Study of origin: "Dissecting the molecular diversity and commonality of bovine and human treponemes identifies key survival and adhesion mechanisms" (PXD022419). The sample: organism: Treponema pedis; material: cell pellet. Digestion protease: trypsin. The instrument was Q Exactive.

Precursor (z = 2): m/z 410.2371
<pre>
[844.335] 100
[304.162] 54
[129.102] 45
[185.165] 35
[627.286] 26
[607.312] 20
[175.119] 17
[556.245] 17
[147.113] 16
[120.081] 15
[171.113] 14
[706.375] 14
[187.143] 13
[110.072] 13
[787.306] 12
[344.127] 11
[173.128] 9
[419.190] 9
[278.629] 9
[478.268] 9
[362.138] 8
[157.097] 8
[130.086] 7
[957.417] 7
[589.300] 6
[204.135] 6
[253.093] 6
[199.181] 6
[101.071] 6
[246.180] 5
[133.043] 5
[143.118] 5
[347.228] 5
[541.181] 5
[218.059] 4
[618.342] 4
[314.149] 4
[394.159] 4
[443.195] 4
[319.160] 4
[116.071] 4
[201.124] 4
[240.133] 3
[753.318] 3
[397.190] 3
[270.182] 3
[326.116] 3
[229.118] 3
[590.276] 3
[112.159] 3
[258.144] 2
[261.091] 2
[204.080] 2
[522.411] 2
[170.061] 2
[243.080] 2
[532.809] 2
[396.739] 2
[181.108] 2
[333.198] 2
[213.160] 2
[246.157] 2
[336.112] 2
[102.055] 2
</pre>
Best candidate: LVEMTVK - 0.99
Molecular formula: C36H66N8O11S | Calculated mass: 818.4572 Da | Mass error: +3.0 ppm | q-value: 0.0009 | Observed mass: 818.460 Da | Order not fixed by the main ion series: none
Peak identities: 102.06: E immonium; 129.10: y1-H2O+; 130.09: y1-NH3+; 147.11: y1+; 185.17: a2+; 213.16: b2+; 246.18: y2+; 304.16: y5++; 344.13: int(EMT-H2O); 347.23: y3+; 362.14: int(EMT); 478.27: y4+; 589.30: y5-H2O+; 607.31: y5+; 706.38: y6+